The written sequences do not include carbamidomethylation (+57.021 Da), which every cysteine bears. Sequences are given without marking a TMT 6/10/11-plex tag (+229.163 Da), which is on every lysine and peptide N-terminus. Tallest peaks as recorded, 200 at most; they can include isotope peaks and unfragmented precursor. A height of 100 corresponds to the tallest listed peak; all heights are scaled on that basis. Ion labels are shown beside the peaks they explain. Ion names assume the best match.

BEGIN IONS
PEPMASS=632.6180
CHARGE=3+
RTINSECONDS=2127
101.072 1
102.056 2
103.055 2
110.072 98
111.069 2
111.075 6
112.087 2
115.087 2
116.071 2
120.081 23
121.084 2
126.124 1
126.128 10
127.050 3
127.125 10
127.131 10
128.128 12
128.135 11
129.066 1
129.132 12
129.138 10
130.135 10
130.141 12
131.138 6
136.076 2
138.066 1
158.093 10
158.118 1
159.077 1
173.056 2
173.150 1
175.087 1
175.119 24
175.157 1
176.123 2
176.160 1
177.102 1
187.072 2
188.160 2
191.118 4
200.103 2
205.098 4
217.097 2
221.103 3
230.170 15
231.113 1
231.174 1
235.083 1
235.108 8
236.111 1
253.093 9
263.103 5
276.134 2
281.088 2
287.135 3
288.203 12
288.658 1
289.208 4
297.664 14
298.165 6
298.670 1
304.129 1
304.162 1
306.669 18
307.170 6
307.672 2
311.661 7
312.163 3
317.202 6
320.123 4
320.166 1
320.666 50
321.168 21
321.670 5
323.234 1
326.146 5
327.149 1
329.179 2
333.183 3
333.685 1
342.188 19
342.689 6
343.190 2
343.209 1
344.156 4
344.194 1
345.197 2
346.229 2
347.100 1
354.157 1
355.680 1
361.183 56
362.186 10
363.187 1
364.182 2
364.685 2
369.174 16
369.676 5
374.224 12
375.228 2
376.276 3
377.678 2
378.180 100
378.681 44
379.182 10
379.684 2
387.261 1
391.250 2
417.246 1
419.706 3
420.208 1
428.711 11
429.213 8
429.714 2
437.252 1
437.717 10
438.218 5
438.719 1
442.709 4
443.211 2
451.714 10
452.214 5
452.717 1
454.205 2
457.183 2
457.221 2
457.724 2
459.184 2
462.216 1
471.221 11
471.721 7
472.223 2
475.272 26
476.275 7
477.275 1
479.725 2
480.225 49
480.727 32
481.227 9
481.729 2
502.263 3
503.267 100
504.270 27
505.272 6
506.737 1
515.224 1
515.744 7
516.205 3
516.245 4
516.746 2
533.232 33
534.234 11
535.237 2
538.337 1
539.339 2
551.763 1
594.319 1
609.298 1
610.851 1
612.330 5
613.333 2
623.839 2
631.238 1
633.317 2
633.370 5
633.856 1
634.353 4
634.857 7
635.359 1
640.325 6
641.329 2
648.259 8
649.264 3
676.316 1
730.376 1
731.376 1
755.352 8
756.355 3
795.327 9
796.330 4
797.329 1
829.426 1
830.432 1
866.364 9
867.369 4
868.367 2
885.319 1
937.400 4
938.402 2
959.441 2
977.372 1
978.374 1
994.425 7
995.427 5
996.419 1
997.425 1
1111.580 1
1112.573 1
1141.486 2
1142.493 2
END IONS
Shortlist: no peptide assigned
Observed mass: 1894.832 Da

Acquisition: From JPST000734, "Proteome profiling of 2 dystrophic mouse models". Sample source (organism): Mus musculus. Recorded for this sample: strain: C57BL/6 background; material: tibialis anterior muscle; health: mixed: healthy and Duchenne muscular dystrophy models; time: 16 weeks of age; multiplexed genotypes: wild type, mdx, mdx52 (3 mice each); fraction: IEF fraction 24. The enzyme used for digestion was trypsin. Precursors were fragmented using HCD; instrument: Q Exactive.